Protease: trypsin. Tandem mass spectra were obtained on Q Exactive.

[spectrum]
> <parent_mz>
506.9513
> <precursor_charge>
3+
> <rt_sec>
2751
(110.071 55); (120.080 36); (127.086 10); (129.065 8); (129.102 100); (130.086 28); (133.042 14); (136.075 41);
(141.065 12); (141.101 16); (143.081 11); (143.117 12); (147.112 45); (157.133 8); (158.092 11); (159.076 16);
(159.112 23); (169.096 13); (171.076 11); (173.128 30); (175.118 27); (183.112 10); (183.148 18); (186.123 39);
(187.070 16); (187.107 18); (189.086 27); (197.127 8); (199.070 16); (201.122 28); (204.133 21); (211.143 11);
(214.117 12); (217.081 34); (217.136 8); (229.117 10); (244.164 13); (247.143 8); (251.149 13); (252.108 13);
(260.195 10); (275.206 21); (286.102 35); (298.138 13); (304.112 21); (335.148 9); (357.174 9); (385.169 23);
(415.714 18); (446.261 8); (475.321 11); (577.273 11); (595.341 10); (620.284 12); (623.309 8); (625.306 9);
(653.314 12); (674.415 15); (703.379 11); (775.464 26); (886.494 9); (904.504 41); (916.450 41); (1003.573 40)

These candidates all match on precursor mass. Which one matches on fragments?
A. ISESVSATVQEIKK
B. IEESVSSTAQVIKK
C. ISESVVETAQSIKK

ISESVVETAQSIKK, listed as C. Match counts for b and y ions: 6 for A, 3 for B and 11 for C.

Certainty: 0.99
What each peak is:
129.102,y1-H2O
130.086,y1-NH3
147.112,y1
173.128,a2
183.112,b2-H2O
201.122,b2
275.206,y2
286.102,internal-SES-H2O
304.112,internal-SES
475.321,y4
595.341,y11^2+
674.415,y6
703.379,y13^2+
775.464,y7
886.494,y8-H2O
904.504,y8
916.450,b9
1003.573,y9